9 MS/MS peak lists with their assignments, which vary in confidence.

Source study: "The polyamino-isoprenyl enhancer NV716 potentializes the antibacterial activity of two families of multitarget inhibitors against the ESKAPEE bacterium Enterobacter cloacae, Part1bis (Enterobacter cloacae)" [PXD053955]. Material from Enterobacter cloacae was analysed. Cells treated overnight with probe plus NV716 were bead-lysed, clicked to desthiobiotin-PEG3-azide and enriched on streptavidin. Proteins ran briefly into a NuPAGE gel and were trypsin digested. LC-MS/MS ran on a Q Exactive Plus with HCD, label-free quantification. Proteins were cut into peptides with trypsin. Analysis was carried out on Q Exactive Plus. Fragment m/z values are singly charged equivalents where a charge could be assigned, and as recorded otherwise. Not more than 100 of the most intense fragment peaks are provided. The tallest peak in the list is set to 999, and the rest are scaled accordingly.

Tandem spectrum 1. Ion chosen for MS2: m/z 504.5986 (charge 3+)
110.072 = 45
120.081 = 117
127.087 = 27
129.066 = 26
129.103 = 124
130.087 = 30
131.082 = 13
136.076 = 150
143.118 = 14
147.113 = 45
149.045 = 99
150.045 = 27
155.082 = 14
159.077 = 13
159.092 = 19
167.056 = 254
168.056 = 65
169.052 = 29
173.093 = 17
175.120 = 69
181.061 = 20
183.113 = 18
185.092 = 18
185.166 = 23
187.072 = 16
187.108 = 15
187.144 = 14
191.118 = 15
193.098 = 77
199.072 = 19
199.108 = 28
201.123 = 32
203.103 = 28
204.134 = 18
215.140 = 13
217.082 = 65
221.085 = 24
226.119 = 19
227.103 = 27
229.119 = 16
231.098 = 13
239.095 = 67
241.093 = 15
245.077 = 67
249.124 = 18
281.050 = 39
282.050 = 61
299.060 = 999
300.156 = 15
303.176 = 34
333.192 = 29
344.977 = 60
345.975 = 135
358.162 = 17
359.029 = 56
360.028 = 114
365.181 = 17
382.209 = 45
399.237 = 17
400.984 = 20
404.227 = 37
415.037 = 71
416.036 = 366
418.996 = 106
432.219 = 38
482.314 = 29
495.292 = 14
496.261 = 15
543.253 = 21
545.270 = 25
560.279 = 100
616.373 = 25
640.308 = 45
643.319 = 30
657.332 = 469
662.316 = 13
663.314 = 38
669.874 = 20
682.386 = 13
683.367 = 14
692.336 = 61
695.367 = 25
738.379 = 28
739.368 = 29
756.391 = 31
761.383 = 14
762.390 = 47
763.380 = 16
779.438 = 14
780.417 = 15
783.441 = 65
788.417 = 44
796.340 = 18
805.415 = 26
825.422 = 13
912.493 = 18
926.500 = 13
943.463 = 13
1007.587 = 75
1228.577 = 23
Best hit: QVK[Carbamyl]IEDVPQEQR
Confidence: high
Monoisotopic mass: 1510.7740 Da | Error: +0.0 ppm | Explained intensity: 17% | Bonds covered: 7 of 11
Assignments:
175.120,y1
191.118,b3-H2O²⁺
303.176,y2
382.209,b3-NH3
399.237,b3
432.219,y3
495.292,b4-NH3
543.253,y4-NH3
560.279,y4
640.308,y5-NH3
657.332,y5
683.367,y11-H2O²⁺
738.379,b6-H2O
739.368,b6-NH3
756.391,b6

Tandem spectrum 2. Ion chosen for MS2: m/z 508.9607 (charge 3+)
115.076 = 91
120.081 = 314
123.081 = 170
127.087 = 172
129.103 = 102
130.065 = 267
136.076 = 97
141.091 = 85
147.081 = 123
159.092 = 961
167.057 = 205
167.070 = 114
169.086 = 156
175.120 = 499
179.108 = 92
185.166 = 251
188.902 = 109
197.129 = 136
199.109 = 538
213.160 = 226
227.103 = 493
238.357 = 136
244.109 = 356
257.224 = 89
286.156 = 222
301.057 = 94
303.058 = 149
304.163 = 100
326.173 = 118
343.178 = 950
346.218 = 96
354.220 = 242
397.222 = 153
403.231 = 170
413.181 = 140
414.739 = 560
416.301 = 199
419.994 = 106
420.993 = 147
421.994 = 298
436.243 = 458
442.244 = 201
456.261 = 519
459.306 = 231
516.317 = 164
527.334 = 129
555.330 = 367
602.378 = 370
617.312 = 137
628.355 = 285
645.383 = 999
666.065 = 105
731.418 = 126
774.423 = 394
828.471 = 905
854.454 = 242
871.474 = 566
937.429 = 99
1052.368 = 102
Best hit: VGWVLVPEWLK[Carbamyl]R
Confidence: high
Monoisotopic mass: 1523.8613 Da | Error: -0.7 ppm | Explained intensity: 46% | Bonds covered: 9 of 11
Assignments:
129.103,a2
159.092,W immonium
175.120,y1
326.173,int(VPE)
343.178,b3
346.218,y2
413.181,int(PEW)
436.243,y6²⁺
442.244,b4
456.261,int(GWVL)
459.306,y3
527.334,a5
555.330,b5
628.355,y4-NH3
645.383,y4
774.423,y5
854.454,y6-NH3
871.474,y6

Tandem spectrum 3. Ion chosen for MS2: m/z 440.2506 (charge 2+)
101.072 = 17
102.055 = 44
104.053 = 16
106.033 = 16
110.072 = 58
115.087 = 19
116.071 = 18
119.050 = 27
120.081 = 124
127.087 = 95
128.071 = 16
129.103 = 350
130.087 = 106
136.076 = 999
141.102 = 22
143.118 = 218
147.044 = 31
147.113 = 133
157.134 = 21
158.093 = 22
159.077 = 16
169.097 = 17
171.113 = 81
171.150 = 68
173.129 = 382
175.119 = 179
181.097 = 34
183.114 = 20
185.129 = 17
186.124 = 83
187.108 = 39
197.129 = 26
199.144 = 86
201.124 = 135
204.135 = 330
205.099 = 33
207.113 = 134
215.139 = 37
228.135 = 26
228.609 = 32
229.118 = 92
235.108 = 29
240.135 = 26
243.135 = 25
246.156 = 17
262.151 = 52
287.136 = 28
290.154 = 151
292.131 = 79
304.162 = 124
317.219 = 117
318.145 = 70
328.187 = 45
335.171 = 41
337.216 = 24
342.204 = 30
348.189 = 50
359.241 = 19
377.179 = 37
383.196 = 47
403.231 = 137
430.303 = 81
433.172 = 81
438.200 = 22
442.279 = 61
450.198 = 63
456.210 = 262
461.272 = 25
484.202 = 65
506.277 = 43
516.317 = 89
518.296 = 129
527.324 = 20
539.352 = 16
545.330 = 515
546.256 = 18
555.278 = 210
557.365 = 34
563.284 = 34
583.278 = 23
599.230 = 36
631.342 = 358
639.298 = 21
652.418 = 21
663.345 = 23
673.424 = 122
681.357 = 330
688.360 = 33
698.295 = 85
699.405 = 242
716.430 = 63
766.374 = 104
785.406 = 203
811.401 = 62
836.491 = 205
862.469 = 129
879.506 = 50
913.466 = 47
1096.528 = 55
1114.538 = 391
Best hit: YK[Carbamyl]DLIGK
Confidence: moderate
Other possibilities: [Carbamyl]-YKDLIGK - very low
Localization is not certain.
Assignments (first sequence):
129.103,y1-H2O
130.087,y1-NH3
136.076,Y immonium
147.113,y1
186.124,y2-H2O
187.108,y2-NH3
204.135,y2
317.219,y3
318.145,b2-NH3
335.171,b2
342.204,int(DLI)
430.303,y4
433.172,b3-NH3
450.198,b3
527.324,y5-H2O
545.330,y5
546.256,b4-NH3
563.284,b4
699.405,y6-NH3
716.430,y6

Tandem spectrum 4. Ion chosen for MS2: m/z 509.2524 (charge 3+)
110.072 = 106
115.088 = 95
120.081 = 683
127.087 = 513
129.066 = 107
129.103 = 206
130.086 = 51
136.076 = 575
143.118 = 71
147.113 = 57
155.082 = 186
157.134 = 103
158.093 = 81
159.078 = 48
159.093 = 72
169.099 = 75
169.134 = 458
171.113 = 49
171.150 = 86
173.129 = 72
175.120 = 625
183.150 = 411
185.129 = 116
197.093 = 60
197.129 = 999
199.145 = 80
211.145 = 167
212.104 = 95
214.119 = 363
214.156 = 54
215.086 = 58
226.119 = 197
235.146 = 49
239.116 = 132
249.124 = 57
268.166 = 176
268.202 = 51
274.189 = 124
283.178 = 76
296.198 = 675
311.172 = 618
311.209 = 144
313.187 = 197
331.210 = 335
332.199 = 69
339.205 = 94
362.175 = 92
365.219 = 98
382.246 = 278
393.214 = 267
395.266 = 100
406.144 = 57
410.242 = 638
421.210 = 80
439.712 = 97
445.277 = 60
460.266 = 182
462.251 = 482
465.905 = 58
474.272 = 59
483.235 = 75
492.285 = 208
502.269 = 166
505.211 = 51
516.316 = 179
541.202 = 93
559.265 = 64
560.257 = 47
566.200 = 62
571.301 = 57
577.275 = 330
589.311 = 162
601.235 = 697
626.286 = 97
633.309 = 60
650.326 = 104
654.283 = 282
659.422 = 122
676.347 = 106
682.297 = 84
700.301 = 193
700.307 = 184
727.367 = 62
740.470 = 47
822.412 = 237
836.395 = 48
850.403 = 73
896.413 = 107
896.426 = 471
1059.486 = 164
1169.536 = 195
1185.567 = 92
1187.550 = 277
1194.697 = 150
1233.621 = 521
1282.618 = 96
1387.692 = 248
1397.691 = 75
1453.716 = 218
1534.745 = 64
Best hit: AGPLAGYPVVDMGVR + an aluminium ion in place of three protons (+23.958 Da) (site open)
Confidence: high
Assignments:
129.066,b2
136.076,Y immonium
158.093,y1-NH3
175.120,y1
226.119,b3
268.166,int(GPL)
274.189,y2
296.198,int(PVV)
311.209,a4
331.210,y3
339.205,b4
382.246,a5
410.242,b5
439.712,y8-H2O²⁺
462.251,y4
502.269,int(PLAGY)
601.235,y5
682.297,y6-H2O
700.301,y6
896.426,y8
1059.486,y9
1169.536,y11-H2O
1187.550,y11
1282.618,y12-H2O
1397.691,y13

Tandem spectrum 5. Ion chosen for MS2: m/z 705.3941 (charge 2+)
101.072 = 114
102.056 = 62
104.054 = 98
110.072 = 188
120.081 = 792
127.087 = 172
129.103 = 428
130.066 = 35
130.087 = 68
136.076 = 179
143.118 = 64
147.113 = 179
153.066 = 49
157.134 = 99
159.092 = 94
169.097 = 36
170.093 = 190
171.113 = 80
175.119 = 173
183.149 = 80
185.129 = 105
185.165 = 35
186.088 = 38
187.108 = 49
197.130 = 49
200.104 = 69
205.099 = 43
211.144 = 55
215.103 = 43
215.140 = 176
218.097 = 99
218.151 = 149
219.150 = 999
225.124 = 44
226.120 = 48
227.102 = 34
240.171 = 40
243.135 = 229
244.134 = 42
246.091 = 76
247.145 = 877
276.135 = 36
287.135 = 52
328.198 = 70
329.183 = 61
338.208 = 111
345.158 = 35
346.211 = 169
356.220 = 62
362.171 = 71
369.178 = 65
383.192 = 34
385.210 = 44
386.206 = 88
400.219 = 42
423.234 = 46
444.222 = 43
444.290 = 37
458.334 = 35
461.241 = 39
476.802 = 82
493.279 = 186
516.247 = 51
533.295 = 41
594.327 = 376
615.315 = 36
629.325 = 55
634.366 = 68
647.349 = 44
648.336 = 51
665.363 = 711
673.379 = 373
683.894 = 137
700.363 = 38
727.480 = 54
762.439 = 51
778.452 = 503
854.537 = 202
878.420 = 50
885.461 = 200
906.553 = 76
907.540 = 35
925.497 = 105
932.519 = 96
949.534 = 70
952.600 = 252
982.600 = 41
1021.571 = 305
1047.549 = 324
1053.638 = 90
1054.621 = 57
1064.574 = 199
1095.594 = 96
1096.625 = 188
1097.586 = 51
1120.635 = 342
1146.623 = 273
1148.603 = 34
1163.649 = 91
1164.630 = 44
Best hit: VFVDK[Carbamyl]LATFQAK
Confidence: high
Monoisotopic mass: 1408.7715 Da | Error: +1.6 ppm | Explained intensity: 55% | Bonds covered: 10 of 11
Assignments:
101.072,Q immonium
120.081,F immonium
129.103,y1-H2O
130.087,y1-NH3
147.113,y1
157.134,int(LA-CO)
185.129,int(LA)
187.108,int(VD-CO)
200.104,int(QA)
215.103,int(VD)
218.151,y2
219.150,a2
247.145,b2
276.135,int(FQ)
287.135,int(DK[Carbamyl])
328.198,y3-H2O
329.183,y3-NH3
346.211,b3
362.171,int(FVD)
386.206,int(VDK[Carbamyl])
400.219,b7-NH3²⁺
461.241,b4
493.279,y4
594.327,y5
615.315,b5-NH3
647.349,y6-H2O
648.336,y6-NH3
665.363,y6
778.452,y7
932.519,y8-NH3
1047.549,b9-NH3
1064.574,b9
1146.623,y10-NH3
1163.649,y10

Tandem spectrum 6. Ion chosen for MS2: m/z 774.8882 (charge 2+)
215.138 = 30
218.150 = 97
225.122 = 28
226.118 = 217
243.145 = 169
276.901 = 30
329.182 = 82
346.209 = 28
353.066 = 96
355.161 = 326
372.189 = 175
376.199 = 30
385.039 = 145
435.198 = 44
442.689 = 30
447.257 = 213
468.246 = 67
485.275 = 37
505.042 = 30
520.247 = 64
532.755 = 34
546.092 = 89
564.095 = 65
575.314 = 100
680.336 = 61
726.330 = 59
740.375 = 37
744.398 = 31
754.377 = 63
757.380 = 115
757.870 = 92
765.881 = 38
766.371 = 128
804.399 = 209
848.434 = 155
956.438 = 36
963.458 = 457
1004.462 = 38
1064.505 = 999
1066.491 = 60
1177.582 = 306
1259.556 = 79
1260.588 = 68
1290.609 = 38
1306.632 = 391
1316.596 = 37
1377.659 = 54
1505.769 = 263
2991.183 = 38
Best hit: K[Carbamyl]AELTDC[Carbamidomethyl]LQTQAK
Confidence: moderate
Other possibilities: [Carbamyl]-KAELTDC[Carbamidomethyl]LQTQAK - very low
Localization is not certain.
Assignments (first sequence):
215.138,int(LT)
218.150,y2
226.118,b2-NH3
243.145,b2
329.182,y3-NH3
346.209,y3
355.161,b3-NH3
372.189,b3
447.257,y4
468.246,b4-NH3
485.275,b4
532.755,y9²⁺
575.314,y5
680.336,y12-H2O²⁺
765.881,parent-H2O²⁺
766.371,parent-NH3²⁺
848.434,y7
956.438,b8-H2O
963.458,y8
1064.505,y9
1177.582,y10
1306.632,y11
1377.659,y12

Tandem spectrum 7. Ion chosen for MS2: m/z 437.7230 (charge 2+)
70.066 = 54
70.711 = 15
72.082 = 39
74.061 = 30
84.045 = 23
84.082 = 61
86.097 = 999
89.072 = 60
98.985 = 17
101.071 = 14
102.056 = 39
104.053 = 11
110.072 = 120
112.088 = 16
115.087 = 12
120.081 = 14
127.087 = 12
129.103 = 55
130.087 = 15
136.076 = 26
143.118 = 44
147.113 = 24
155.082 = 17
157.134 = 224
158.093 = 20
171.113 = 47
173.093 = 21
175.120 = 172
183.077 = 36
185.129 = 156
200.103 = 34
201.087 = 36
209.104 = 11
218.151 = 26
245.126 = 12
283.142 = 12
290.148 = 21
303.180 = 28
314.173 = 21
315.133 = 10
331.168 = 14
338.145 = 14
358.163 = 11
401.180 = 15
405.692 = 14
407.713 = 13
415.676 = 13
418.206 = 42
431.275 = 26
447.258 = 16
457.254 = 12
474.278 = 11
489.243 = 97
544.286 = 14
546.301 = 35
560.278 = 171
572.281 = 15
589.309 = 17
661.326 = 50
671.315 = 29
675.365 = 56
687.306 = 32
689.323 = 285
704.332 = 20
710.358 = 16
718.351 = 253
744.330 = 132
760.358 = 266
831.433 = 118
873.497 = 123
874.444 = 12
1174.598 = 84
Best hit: LAEAAQDR at M+1
Confidence: high
Monoisotopic mass: 872.4352 Da | Explained intensity: 60% | Bonds covered: 7 of 7
Assignments:
84.045,E-H2O immonium
86.097,L/I immonium
101.071,Q immonium
102.056,E immonium
112.088,R-NH3 immonium
157.134,a2
158.093,y1-NH3
173.093,int(AE-CO)
175.120,y1
183.077,int(AE-H2O)
185.129,b2
200.103,int(AQ)
201.087,int(AE)
245.126,y4²⁺
290.148,y2
314.173,b3
315.133,int(AQD)
401.180,y3-NH3
418.206,y3
489.243,y4
560.278,y5
671.315,y6-H2O
689.323,y6
760.358,y7

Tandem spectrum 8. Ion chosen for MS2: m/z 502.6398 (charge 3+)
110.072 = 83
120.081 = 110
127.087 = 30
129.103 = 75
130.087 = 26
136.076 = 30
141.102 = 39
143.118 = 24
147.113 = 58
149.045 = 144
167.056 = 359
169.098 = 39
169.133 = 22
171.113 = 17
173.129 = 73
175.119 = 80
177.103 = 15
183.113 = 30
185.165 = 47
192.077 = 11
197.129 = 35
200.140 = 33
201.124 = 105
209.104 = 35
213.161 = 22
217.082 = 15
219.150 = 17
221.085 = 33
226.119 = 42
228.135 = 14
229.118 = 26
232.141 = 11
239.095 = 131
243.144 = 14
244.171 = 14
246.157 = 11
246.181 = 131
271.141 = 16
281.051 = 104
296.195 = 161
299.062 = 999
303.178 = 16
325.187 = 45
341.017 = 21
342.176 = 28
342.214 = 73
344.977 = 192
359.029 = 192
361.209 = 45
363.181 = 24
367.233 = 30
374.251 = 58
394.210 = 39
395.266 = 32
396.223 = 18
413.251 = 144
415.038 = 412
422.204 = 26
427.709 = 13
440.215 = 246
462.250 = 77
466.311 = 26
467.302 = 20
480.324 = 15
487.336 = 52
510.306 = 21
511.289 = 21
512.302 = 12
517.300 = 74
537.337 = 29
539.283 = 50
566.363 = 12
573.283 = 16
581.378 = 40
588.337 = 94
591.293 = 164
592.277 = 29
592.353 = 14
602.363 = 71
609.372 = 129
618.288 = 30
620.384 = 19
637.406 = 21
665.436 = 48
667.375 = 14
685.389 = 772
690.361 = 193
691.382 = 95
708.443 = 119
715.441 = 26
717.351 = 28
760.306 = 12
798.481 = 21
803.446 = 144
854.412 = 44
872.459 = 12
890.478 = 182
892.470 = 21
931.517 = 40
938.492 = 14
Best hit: VAK[Carbamyl]APVVIPAGVDVK
Confidence: moderate
Other possibilities: [Carbamyl]-VAKAPVVIPAGVDVK - very low
Localization is not certain.
Protein: Large ribosomal subunit protein uL6 (rplF, A0ABD0BZV8)
Assignments (first sequence):
129.103,y1-H2O
130.087,y1-NH3
143.118,a2
147.113,y1
171.113,b2
226.119,int(PAG)
228.135,int(AGV)
246.181,y2
296.195,int(PVV)
325.187,b3-NH3
342.214,b3
361.209,y3
367.233,int(APVV)
396.223,b4-NH3
413.251,b4
440.215,int(PAGVD)
510.306,b5
517.300,y5
539.283,int(PAGVDV)
581.378,a6
588.337,y6
592.353,b6-NH3
609.372,b6
667.375,y7-H2O
685.389,y7
708.443,b7
798.481,y8

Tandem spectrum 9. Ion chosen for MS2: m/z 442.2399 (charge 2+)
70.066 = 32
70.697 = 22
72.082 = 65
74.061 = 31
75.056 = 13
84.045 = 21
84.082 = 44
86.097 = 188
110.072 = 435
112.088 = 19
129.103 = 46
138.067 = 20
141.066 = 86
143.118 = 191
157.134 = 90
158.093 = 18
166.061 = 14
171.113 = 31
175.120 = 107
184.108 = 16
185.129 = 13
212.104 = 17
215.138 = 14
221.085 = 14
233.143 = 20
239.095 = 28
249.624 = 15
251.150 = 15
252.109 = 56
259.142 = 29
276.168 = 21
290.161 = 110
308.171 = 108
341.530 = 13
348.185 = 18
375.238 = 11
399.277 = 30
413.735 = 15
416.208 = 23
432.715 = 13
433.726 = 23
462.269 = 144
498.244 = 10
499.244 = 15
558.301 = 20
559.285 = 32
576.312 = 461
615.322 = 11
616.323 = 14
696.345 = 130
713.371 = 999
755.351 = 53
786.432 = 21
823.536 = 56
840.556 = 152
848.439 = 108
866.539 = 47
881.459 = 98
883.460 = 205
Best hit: GIHNSVTR
Confidence: very high
Monoisotopic mass: 882.4672 Da | Error: -2.2 ppm | Explained intensity: 70% | Bonds covered: 7 of 7 | Cleavage: one end was not made by the enzyme
Assignments:
72.082,V immonium
74.061,T immonium
86.097,L/I immonium
110.072,H immonium
112.088,R-NH3 immonium
143.118,a2
158.093,y1-NH3
171.113,b2
175.120,y1
251.150,int(IH)
252.109,int(HN)
259.142,y2-NH3
276.168,y2
290.161,b3-H2O
308.171,b3
348.185,y6-H2O²⁺
375.238,y3
413.735,y7²⁺
433.726,parent-NH3²⁺
462.269,y4
558.301,y5-H2O
559.285,y5-NH3
576.312,y5
696.345,y6-NH3
713.371,y6